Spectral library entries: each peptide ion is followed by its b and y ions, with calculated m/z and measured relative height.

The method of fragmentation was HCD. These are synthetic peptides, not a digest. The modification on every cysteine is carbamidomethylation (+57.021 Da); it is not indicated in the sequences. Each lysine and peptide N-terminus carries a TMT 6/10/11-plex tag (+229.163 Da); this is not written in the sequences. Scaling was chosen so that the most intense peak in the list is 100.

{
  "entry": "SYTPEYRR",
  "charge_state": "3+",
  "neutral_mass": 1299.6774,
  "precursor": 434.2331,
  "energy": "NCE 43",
  "msms": [[166.114,3,"y2++"],[175.119,99,"y1"],[247.645,73,"y3++"],[312.167,1,"y4++"],[317.202,100,"b1"],[331.220,3,"y2"],[360.693,28,"y5++"],[411.217,5,"y6++"],[480.266,77,"b2"],[492.749,5,"y7++"],[494.283,8,"y3"],[563.790,2,"b7++"],[581.313,36,"b3"],[623.326,3,"y4"],[678.366,6,"b4"],[720.379,8,"y5"],[807.409,4,"b5"],[821.426,1,"y6"]]
}

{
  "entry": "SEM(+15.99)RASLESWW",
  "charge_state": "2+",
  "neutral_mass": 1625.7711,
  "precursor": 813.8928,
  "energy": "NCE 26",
  "msms": [[205.097,12,"y1"],[317.202,6,"b1"],[391.176,13,"y2"],[446.245,24,"b2"],[478.208,5,"y3"],[575.292,45,"b8++"],[618.808,29,"b9++"],[711.848,100,"b10++"],[749.381,9,"b4"],[820.418,7,"b5"],[1020.535,5,"b7"],[1034.505,5,"y8"],[1149.577,11,"b8"],[1181.541,16,"y9"],[1236.609,16,"b9"],[1310.583,6,"y10"],[1422.688,7,"b10"]]
}

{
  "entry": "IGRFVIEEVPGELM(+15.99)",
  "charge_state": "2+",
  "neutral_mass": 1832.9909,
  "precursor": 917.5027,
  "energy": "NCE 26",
  "msms": [[166.053,8,"y1"],[279.137,15,"y2"],[343.254,4,"b1"],[522.824,2,"b7++"],[562.254,100,"y5"],[587.345,6,"b8++"],[636.879,22,"b9++"],[661.323,8,"y6"],[685.406,7,"b10++"],[713.916,3,"b11++"],[778.438,39,"b12++"],[802.514,3,"b5"],[834.980,44,"b13++"],[915.598,6,"b6"],[919.408,1,"y8"],[1044.640,4,"b7"],[1173.683,9,"b8"],[1272.751,34,"b9"],[1555.868,2,"b12"]]
}

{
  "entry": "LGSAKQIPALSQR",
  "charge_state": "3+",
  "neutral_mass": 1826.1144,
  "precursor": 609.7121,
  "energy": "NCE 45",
  "msms": [[175.119,66,"y1"],[303.178,10,"y2"],[343.254,23,"b1"],[390.210,12,"y3"],[400.276,13,"b2"],[458.305,49,"b5++"],[487.308,22,"b3"],[503.294,10,"y4"],[522.334,100,"b6++"],[558.345,18,"b4"],[574.331,11,"y5"],[578.876,48,"b7++"],[627.403,7,"b8++"],[635.396,3,"y9++"],[662.921,20,"b9++"],[670.914,3,"y10++"],[671.383,90,"y6"],[714.430,2,"y11++"],[719.463,3,"b10++"],[742.941,9,"y12++"],[784.468,18,"y7"],[827.009,5,"b12++"],[912.526,14,"y8"],[915.603,3,"b5"],[1043.661,5,"b6"],[1156.745,2,"b7"],[1269.784,2,"y9"],[1340.821,1,"y10"],[1484.875,2,"y12"]]
}

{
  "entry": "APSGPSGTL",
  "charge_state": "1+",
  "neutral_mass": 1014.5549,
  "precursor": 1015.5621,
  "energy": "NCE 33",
  "msms": [[301.207,83,"b1"],[398.260,9,"b2"],[474.256,19,"y5"],[485.292,26,"b3"],[531.277,21,"y6"],[542.314,31,"b4"],[618.309,6,"y7"],[639.366,2,"b5"],[715.362,100,"y8"],[726.398,9,"b6"],[783.420,9,"b7"],[884.468,12,"b8"]]
}